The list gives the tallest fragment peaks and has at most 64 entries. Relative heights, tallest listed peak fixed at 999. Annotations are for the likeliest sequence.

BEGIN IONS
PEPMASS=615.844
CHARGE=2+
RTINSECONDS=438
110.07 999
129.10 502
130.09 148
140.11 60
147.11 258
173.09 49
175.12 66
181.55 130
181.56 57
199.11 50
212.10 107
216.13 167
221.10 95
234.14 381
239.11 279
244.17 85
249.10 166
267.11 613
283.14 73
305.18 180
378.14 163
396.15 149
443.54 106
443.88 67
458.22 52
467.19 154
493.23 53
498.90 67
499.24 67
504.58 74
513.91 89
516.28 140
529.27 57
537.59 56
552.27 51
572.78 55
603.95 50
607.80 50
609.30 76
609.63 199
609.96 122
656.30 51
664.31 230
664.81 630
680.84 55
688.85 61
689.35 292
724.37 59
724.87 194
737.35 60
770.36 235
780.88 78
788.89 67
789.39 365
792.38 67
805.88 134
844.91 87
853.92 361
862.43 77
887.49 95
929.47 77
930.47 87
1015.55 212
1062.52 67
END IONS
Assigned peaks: 147.11 y1, 234.14 y2, 305.18 y3, 887.49 y9, 1015.55 y11, 216.13 b2, 129.10 y1-H2O, 130.09 y1-NH3, 199.11 b2-NH3
Suggested sequence: SKGAGGQGK(prop)VASK
ID confidence: 40%
Observed mass: 1229.673 Da

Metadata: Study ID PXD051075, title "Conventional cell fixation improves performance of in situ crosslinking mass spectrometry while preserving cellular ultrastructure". Organisms in this study: Escherichia coli and Homo sapiens. The digest was prepared with trypsin. Setup: Orbitrap Eclipse, HCD.